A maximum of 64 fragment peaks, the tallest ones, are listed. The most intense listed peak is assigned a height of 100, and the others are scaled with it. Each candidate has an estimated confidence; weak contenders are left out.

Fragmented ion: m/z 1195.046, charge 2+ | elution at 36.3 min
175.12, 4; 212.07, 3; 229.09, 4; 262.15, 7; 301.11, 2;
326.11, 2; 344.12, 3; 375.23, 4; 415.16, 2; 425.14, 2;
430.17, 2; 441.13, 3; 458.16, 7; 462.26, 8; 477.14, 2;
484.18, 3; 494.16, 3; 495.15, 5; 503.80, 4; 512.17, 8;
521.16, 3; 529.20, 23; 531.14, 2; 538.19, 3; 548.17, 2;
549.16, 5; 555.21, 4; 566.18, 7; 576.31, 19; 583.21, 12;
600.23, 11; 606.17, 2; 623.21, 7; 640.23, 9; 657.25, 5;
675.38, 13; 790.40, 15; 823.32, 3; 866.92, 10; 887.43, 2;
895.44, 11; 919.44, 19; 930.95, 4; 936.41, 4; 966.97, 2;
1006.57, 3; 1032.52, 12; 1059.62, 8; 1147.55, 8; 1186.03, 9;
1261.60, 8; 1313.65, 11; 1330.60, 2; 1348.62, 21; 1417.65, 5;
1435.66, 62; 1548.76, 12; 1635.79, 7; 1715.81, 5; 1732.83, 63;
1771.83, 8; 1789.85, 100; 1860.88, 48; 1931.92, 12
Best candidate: NNDNAAGPSLSSNDIEDVNSLSR
Estimated probability: 99%
Mods: none | Chemical formula: C94H153N31O42 | Calculated monoisotopic mass: 2388.0789 Da | Backbone bonds with an ion: 20 of 22 | Stretches of unproven order: S9-L10
Peaks accounted for: y1 at 175.12, b2-NH3 at 212.07, b2 at 229.09, y2 at 262.15, internal DNA at 301.11, b3-H2O at 326.11, b3 at 344.12, y3 at 375.23, internal NDNA at 415.16, a4 at 430.17, b4-NH3 at 441.13, b4 at 458.16, y4 at 462.26, b5-NH3 at 512.17, b5 at 529.20, y5 at 576.31, b6-NH3 at 583.21, b6 at 600.23, b7-NH3 at 640.23, b7 at 657.25, y6 at 675.38, y7 at 790.40, y16^2 at 866.92, y17^2 at 895.44, y8 at 919.44, y18^2 at 930.95, b10-H2O at 936.41, y9 at 1032.52, y10 at 1147.55, p-H2O^2 at 1186.03, y11 at 1261.60, y12 at 1348.62, y13-H2O at 1417.65, y13 at 1435.66, y15 at 1635.79, y16-NH3 at 1715.81, y16 at 1732.83, y17-H2O at 1771.83, y17 at 1789.85, y18 at 1860.88, y19 at 1931.92

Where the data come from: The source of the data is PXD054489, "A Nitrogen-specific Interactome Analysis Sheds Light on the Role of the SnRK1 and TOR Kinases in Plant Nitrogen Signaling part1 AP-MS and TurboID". The specimen is from Arabidopsis thaliana. Conditions of this sample: strain: PSB-D cell culture; material: cell suspension culture cells. The peptides come from proteins digested with trypsin. Acquisition was done on Q Exactive.